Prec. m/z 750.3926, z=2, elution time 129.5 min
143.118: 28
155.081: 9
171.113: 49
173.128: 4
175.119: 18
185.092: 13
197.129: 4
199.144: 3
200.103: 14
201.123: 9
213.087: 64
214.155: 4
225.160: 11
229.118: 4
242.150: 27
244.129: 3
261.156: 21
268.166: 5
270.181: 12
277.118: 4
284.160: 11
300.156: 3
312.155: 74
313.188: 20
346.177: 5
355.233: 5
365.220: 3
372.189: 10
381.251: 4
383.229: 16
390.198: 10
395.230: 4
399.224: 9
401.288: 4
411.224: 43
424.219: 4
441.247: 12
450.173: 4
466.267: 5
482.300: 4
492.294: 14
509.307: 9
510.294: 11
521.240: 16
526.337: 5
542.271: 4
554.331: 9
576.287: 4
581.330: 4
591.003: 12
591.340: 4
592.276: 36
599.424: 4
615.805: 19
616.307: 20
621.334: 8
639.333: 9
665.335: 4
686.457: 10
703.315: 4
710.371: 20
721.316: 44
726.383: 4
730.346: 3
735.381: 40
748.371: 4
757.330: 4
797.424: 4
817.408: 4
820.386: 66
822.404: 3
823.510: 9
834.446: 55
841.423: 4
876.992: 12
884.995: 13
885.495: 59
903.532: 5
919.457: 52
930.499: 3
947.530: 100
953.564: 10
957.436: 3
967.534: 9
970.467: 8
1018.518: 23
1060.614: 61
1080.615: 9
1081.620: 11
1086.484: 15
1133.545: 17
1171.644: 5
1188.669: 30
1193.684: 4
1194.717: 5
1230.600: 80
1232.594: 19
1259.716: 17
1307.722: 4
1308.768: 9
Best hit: GLVPDVVVEAMENK [0.99]
Modifications: none
Formula: C65H110N16O22S
Theoretical neutral mass: 1498.7701 Da
Mass error: +0.3 ppm
Intensity explained: 41%
Backbone bonds with an ion: 11 of 13
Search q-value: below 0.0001
Protein: Phosphopantetheine adenylyltransferase (coaD, Q6MQ60)
Taxon: Bdellovibrio bacteriovorus
Precursor neutral mass: 1498.771 Da
Residues the ladder does not order: G1-L2, N13-K14
Identified fragments: 143.12: a2+, 171.11: b2+, 244.13: y2-NH3+, 261.16: y2+, 270.18: b3+, 300.16: internal VEA, 312.16: internal VPD, 372.19: y3-H2O+, 390.20: y3+, 399.22: internal VVEA, 411.22: internal VPDV, 510.29: internal PDVVV, 521.24: y4+, 581.33: b6+, 592.28: y5+, 615.81: y11++, 616.31: y11++ isotope, 639.33: internal PDVVVE, 665.34: y12++, 703.32: y6-H2O+, 721.32: y6+, 820.39: y7+, 919.46: y8+, 1018.52: y9+, 1133.55: y10+, 1230.60: y11+
Likely interfering peptide: AGIAQILVNEGFIR [z=2] - 175.12: y1+, 242.15: b3+, 313.19: b4+, 441.25: b5+, 492.29: y4+, 554.33: b6+, 621.33: y5+, 735.38: y6+, 834.45: y7+, 947.53: y8+, 1060.61: y9+, 1188.67: y10+, 1259.72: y11+

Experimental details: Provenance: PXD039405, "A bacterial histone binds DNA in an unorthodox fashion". Experimental condition: organism: Bdellovibrio bacteriovorus; material: cells; extract: whole cell extract; method: Q Exactive, HCD, 120 min gradient. Protease used: trypsin. Note that fragmentation was by HCD.